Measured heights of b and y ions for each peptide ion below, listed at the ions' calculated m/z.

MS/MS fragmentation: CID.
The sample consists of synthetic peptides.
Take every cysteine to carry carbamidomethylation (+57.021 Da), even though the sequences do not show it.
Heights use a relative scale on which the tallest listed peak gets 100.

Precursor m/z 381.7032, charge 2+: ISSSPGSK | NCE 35
> 562.283 / 100 y6
> 472.240 / 94 b5
> 201.123 / 61 b2
> 649.315 / 38 y7
> 616.294 / 6 b7
> 475.251 / 5 y5
> 147.113 / 5 y1
> 388.219 / 5 y4
> 288.155 / 4 b3
> 291.166 / 2 y3
> 529.262 / 2 b6
> 234.145 / 2 y2
> 238.129 / 1 y5^2
> 281.645 / 1 y6^2

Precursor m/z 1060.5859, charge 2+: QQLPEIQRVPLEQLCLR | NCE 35
> 1028.556 / 100 y8
> 762.938 / 97 y12^2
> 689.376 / 66 y5
> 1431.795 / 42 b12
> 875.985 / 41 y14^2
> 1127.624 / 32 y9
> 932.527 / 27 y15^2
> 996.557 / 18 y16^2
> 1092.616 / 16 b9
> 993.548 / 15 b8
> 818.419 / 12 y6
> 916.988 / 12 b15^2
> 1946.053 / 9 b16
> 973.530 / 8 b16^2
> 931.503 / 8 y7
> 642.366 / 6 y10^2
> 1302.753 / 6 b11
> 1524.868 / 6 y12
> 706.396 / 6 y11^2
> 448.234 / 5 y3
> 561.318 / 5 y4
> 837.446 / 5 b7
> 1283.725 / 4 y10
> 709.388 / 4 b6
> 827.459 / 4 y13^2
> 1559.854 / 4 b13
> 370.208 / 3 b3
> 1672.938 / 3 b14
> 596.304 / 3 b5
> 497.277 / 3 b8^2
> 1411.784 / 2 y11
> 467.261 / 2 b4
> 564.316 / 1 y9^2
> 1750.963 / 1 y14
> 780.431 / 1 b13^2
> 1832.969 / 1 b15
> 716.401 / 1 b12^2
> 595.338 / 1 b10^2
> 1189.669 / 1 b10
> 1864.047 / 1 y15

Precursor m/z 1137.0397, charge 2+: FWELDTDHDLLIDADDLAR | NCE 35
> 775.358 / 100 y7
> 660.331 / 95 y6
> 1114.610 / 89 y10
> 1366.696 / 80 y12
> 1001.526 / 79 y9
> 888.442 / 74 y8
> 1229.637 / 74 y11
> 1613.748 / 72 b13
> 1498.721 / 65 b12
> 1385.637 / 61 b11
> 1582.771 / 54 y14
> 1272.553 / 53 b10
> 1159.469 / 50 b9
> 474.267 / 43 y4
> 1481.723 / 42 y13
> 1044.442 / 41 b8
> 970.466 / 40 y17^2
> 1697.798 / 31 y15
> 905.945 / 30 y16^2
> 359.240 / 28 y3
> 1799.812 / 25 b15
> 907.383 / 20 b7
> 1914.839 / 19 b16
> 791.889 / 17 y14^2
> 792.356 / 17 b6
> 849.402 / 16 y15^2
> 1063.505 / 15 y18^2
> 463.198 / 13 b3
> 691.309 / 12 b5
> 589.294 / 10 y5
> 1684.785 / 9 b14
> 842.896 / 8 b14^2
> 576.282 / 6 b4
> 1014.465 / 6 b17^2
> 683.852 / 6 y12^2
> 1810.882 / 6 y16
> 334.155 / 5 b2
> 807.378 / 4 b13^2
> 693.322 / 4 b11^2
> 900.410 / 4 b15^2
> 749.864 / 3 b12^2
> 1939.924 / 3 y17
> 957.923 / 3 b16^2
> 636.780 / 3 b10^2
> 741.365 / 2 y13^2
> 615.322 / 2 y11^2
> 580.238 / 1 b9^2
> 501.267 / 1 y9^2
> 557.809 / 1 y10^2

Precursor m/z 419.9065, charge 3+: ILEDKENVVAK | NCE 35
> 516.272 / 100 y9^2
> 572.814 / 44 y10^2
> 227.175 / 12 b2
> 451.751 / 9 y8^2
> 317.218 / 2 y3
> 394.237 / 2 y7^2
> 471.245 / 1 b4
> 471.251 / 1 b8^2
> 218.150 / 1 y2
> 356.218 / 1 b3
> 530.330 / 1 y5
> 659.372 / 1 y6
> 520.785 / 1 b9^2
> 147.113 / 1 y1
> 364.695 / 1 b6^2
> 599.340 / 1 b5
> 842.425 / 1 b7
> 556.303 / 1 b10^2
> 787.467 / 1 y7
> 728.383 / 1 b6
> 941.494 / 1 b8
> 902.494 / 1 y8
> 300.174 / 1 b5^2
> 159.113 / 1 y3^2
> 265.668 / 1 y5^2
> 1040.562 / 1 b9

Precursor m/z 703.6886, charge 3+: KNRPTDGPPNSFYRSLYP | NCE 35
> 997.498 / 100 b17^2
> 915.966 / 44 b16^2
> 712.374 / 21 b6
> 933.960 / 19 y16^2
> 656.326 / 18 b12^2
> 990.982 / 15 y17^2
> 670.835 / 15 y11^2
> 622.309 / 14 y10^2
> 539.275 / 11 b10^2
> 597.347 / 11 b5
> 635.351 / 9 y5
> 798.414 / 9 y6
> 573.783 / 8 y9^2
> 356.690 / 7 b6^2
> 855.910 / 7 y15^2
> 279.134 / 6 y2
> 945.483 / 6 y7
> 963.501 / 6 b9
> 769.395 / 6 b7
> 1032.515 / 5 y8
> 399.246 / 5 b3
> 866.448 / 4 b8
> 737.857 / 4 b13^2
> 1243.611 / 4 y10
> 482.254 / 3 b9^2
> 433.728 / 3 b8^2
> 496.299 / 3 b4
> 473.245 / 3 y7^2
> 385.201 / 3 b7^2
> 815.908 / 3 b14^2
> 807.383 / 3 y14^2
> 859.424 / 3 b15^2
> 1146.558 / 3 y9
> 1397.685 / 3 y12
> 1077.544 / 2 b10
> 243.145 / 2 b2
> 399.711 / 2 y6^2
> 299.177 / 2 b5^2
> 479.250 / 2 y4
> 392.218 / 1 y3
> 1164.576 / 1 b11
> 200.127 / 1 b3^2
> 1311.644 / 1 b12
> 318.179 / 1 y5^2
> 1512.712 / 1 y13
> 1340.663 / 1 y11

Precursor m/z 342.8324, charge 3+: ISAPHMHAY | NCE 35
> 457.203 / 100 y8^2
> 413.687 / 15 y7^2
> 378.168 / 10 y6^2
> 423.208 / 5 b8^2
> 329.642 / 4 y5^2
> 387.689 / 4 b7^2
> 182.081 / 4 y1
> 253.118 / 4 y2
> 201.123 / 4 b2
> 521.218 / 2 y4
> 755.329 / 1 y6
> 658.277 / 1 y5
> 369.213 / 1 b4
> 319.160 / 1 b6^2
> 390.177 / 1 y3
> 261.112 / 1 y4^2
> 272.160 / 1 b3
> 774.372 / 1 b7
> 637.313 / 1 b6
> 506.272 / 1 b5
> 195.592 / 1 y3^2

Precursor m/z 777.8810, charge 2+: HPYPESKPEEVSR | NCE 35
> 660.825 / 100 y11^2
> 709.352 / 100 y12^2
> 1157.580 / 82 y10
> 1320.643 / 68 y11
> 579.293 / 30 y10^2
> 235.119 / 24 b2
> 716.357 / 13 y6
> 931.484 / 6 y8
> 398.182 / 6 b3
> 490.262 / 5 y4
> 361.219 / 5 y3
> 1417.696 / 3 y12
> 1065.500 / 2 b9
> 1194.543 / 2 b10
> 711.310 / 2 b6
> 530.767 / 2 y9^2
> 844.452 / 2 y7
> 624.278 / 2 b5
> 1060.527 / 1 y9
> 839.405 / 1 b7
> 262.151 / 1 y2
> 1380.643 / 1 b12
> 1293.611 / 1 b11
> 495.235 / 1 b4
> 597.775 / 1 b10^2
> 533.254 / 1 b9^2
> 420.206 / 1 b7^2
> 466.246 / 1 y8^2

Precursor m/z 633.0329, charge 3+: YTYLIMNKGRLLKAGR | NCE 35
> 816.990 / 100 y14^2
> 678.916 / 78 y12^2
> 735.458 / 56 y13^2
> 622.374 / 34 y11^2
> 867.514 / 20 y15^2
> 556.854 / 14 y10^2
> 541.266 / 6 b4
> 435.785 / 5 y8^2
> 265.118 / 5 b2
> 499.833 / 5 y9^2
> 431.272 / 5 y4
> 620.829 / 4 b10^2
> 428.182 / 4 b3
> 657.441 / 3 y6
> 861.990 / 3 b15^2
> 544.357 / 2 y5
> 813.542 / 2 y7
> 514.268 / 2 b8^2
> 654.350 / 2 b5
> 733.913 / 2 b12^2
> 303.178 / 1 y3
> 797.961 / 1 b13^2
> 407.275 / 1 y7^2
> 870.563 / 1 y8
> 785.390 / 1 b6
> 833.479 / 1 b14^2
> 899.433 / 1 b7
> 1084.550 / 1 b9
> 232.140 / 1 y2
> 1027.528 / 1 b8
> 998.658 / 1 y9
> 329.224 / 1 y6^2
> 216.140 / 1 y4^2
> 1240.651 / 1 b10
> 1112.701 / 1 y10

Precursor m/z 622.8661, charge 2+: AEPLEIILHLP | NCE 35
> 522.826 / 100 y9^2
> 1016.578 / 29 b9
> 508.792 / 19 b9^2
> 1129.662 / 18 b10
> 879.519 / 9 b8
> 229.155 / 8 y2
> 592.382 / 7 y5
> 1044.645 / 7 y9
> 540.266 / 7 b5
> 834.508 / 5 y7
> 479.298 / 5 y4
> 705.466 / 5 y6
> 766.435 / 5 b7
> 366.214 / 5 y3
> 653.350 / 4 b6
> 353.237 / 3 y6^2
> 201.087 / 3 b2
> 587.348 / 2 y10^2
> 565.334 / 2 b10^2
> 411.224 / 1 b4
> 474.300 / 1 y8^2
> 298.140 / 1 b3
> 947.592 / 1 y8

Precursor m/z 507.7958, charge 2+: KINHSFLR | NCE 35
> 773.405 / 100 y6
> 443.748 / 73 y7^2
> 493.288 / 60 b4
> 247.148 / 56 b4^2
> 886.489 / 28 y7
> 659.362 / 23 y5
> 522.303 / 20 y4
> 242.186 / 16 b2
> 330.185 / 15 y5^2
> 175.119 / 11 y1
> 356.229 / 10 b3
> 840.473 / 10 b7
> 727.389 / 7 b6
> 580.320 / 7 b5
> 288.203 / 7 y2

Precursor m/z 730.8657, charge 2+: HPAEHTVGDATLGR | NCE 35
> 662.336 / 100 y13^2
> 1226.612 / 69 y12
> 517.309 / 31 y5
> 1155.575 / 27 y11
> 235.119 / 19 b2
> 944.422 / 16 b9
> 613.810 / 14 y12^2
> 1026.533 / 14 y10
> 689.358 / 13 y7
> 889.474 / 10 y9
> 615.299 / 6 b12^2
> 673.305 / 5 b6
> 572.258 / 4 b5
> 435.199 / 4 b4
> 788.426 / 4 y8
> 513.770 / 4 y10^2
> 1323.665 / 4 y13
> 772.374 / 3 b7
> 632.336 / 3 y6
> 829.395 / 3 b8
> 558.757 / 2 b11^2
> 578.291 / 2 y11^2
> 643.810 / 2 b13^2
> 446.272 / 2 y4
> 306.156 / 1 b3
> 1286.612 / 1 b13
> 1015.459 / 1 b10
> 345.182 / 1 y7^2
> 345.224 / 1 y3
> 415.201 / 1 b8^2
> 1229.591 / 1 b12
> 445.241 / 1 y9^2
> 1116.507 / 1 b11
> 508.233 / 1 b10^2
> 232.140 / 1 y2

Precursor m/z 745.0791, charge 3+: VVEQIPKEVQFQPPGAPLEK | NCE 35
> 808.456 / 100 y8
> 713.390 / 82 b12^2
> 569.329 / 35 b5
> 404.732 / 32 y8^2
> 832.954 / 17 y15^2
> 1150.647 / 11 b10
> 810.443 / 9 b14^2
> 542.295 / 9 y10^2
> 711.404 / 9 y7
> 486.292 / 9 y4
> 1425.774 / 9 b12
> 614.351 / 8 y6
> 1018.047 / 7 y18^2
> 649.361 / 6 b11^2
> 276.155 / 6 y2
> 468.761 / 6 y9^2
> 936.515 / 6 y9
> 575.827 / 5 b10^2
> 874.473 / 4 b16^2
> 1083.583 / 4 y10
> 1022.588 / 3 b9
> 1297.715 / 3 b11
> 761.917 / 3 b13^2
> 462.263 / 3 b8^2
> 889.496 / 3 y16^2
> 456.245 / 3 b4
> 953.525 / 2 y17^2
> 356.205 / 2 y7^2
> 794.477 / 2 b7
> 784.428 / 2 y14^2
> 979.541 / 2 b18^2
> 511.798 / 2 b9^2
> 328.187 / 1 b3
> 606.325 / 1 y11^2
> 389.239 / 1 y3
> 557.329 / 1 y5
> 922.999 / 1 b17^2
> 923.520 / 1 b8
> 1067.581 / 1 y19^2

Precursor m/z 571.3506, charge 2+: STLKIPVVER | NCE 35
> 599.351 / 100 y5
> 712.435 / 50 y6
> 543.350 / 36 b5
> 840.530 / 13 y7
> 430.266 / 9 b4
> 477.311 / 8 y8^2
> 420.769 / 6 y7^2
> 527.835 / 4 y9^2
> 175.119 / 3 y1
> 953.614 / 3 y8
> 967.582 / 2 b9
> 502.298 / 2 y4
> 302.171 / 1 b3
> 838.540 / 1 b8
> 484.295 / 1 b9^2
> 403.230 / 1 y3
> 356.721 / 1 y6^2
> 739.471 / 1 b7
> 304.162 / 1 y2
> 640.403 / 1 b6
> 300.179 / 1 y5^2
> 189.087 / 1 b2
> 370.239 / 1 b7^2
> 419.773 / 1 b8^2
> 272.179 / 1 b5^2
> 1054.662 / 1 y9

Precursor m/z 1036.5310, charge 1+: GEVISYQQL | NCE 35
> 905.436 / 100 b8
> 777.378 / 43 b7
> 638.314 / 40 y5
> 751.398 / 29 y6
> 649.319 / 25 b6
> 388.219 / 15 y3
> 850.467 / 14 y7
> 551.282 / 11 y4
> 486.256 / 4 b5
> 399.224 / 2 b4